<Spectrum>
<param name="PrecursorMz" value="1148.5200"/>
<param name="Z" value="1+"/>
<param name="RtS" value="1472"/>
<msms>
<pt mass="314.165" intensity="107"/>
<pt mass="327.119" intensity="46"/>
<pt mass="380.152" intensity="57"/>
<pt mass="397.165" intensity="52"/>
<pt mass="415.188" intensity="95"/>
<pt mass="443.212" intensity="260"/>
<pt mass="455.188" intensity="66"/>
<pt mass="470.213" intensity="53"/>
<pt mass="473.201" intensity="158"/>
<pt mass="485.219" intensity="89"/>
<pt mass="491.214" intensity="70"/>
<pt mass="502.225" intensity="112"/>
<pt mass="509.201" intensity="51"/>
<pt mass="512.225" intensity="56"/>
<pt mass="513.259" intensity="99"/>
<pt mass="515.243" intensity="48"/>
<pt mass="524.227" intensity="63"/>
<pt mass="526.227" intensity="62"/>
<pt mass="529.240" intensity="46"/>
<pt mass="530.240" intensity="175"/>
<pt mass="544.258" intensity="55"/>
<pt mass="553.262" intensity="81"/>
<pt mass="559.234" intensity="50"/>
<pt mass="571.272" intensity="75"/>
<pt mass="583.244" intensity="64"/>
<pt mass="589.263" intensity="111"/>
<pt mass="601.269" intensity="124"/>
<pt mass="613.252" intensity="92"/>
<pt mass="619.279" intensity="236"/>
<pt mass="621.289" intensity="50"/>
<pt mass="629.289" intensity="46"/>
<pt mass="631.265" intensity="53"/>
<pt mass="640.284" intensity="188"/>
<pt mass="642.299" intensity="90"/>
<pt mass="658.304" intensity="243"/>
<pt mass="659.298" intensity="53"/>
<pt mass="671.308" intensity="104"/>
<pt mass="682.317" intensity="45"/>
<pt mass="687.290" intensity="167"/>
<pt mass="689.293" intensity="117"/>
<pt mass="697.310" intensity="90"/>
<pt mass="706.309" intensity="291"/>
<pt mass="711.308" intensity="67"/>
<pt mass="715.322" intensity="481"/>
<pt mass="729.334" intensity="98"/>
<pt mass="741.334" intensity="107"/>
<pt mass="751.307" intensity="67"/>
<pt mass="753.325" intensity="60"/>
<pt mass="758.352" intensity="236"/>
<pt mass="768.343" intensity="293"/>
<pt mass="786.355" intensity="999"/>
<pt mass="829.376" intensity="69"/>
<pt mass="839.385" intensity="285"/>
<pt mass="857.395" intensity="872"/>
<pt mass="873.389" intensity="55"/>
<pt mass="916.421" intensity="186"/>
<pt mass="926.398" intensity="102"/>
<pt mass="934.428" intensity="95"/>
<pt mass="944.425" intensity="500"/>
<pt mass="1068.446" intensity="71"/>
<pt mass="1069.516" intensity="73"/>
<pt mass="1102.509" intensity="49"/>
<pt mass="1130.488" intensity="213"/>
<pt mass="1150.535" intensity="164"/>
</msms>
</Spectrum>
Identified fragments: y5 491.214; y6 619.279; y7 706.309; y9 934.428; b3 314.165; b4 443.212; b5 530.240; b6 658.304; b7 715.322; b8 786.355; b9 857.395; b10 944.425; y5-18 473.201; y6-18 601.269; y7-17 689.293; y9-18 916.421; b5-18 512.225; b6-18 640.284; b7-18 697.310; b8-18 768.343; b9-18 839.385; b10-18 926.398; a8 758.352; prec-18 1130.488; b6 M+1 659.298
Peptide matches:
- DVVESQGAASW (firm)
Mods: none
Elemental formula: C49H73N13O19
Precursor error: -1.6 ppm
Intensity explained: 69%
Bond coverage: 9 of 10
Residues the ladder does not order: D1-V2

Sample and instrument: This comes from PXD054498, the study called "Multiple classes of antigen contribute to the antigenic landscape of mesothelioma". In terms of species, the sample is from Homo sapiens. Recorded for this sample: material: pleural effusion cells; clinical group: epithelioid malignant pleural mesothelioma; extract: HLA class I peptides (W6/32 immunoprecipitation). Was there a digestion step? No, the peptides were measured without protease treatment. What were the spectra measured on? Bruker Daltonics timsTOF series.